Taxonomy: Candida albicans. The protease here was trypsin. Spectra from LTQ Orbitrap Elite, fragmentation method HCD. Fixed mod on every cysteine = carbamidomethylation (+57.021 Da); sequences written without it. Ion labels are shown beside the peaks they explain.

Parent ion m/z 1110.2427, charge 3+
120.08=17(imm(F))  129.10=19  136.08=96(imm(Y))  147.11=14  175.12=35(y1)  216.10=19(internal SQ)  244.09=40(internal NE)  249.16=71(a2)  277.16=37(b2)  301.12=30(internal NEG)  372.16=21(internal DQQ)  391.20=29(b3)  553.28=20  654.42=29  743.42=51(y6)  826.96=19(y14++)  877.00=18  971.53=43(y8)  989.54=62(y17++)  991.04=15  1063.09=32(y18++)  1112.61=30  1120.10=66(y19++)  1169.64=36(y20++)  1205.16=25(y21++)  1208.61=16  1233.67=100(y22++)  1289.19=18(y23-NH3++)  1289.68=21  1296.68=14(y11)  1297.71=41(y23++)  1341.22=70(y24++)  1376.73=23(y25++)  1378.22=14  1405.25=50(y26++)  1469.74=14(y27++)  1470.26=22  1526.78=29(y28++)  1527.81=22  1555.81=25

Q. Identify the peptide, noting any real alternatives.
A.
  YINEGASQGAVNFPEVSLRPLDLDQQNVVR [secure]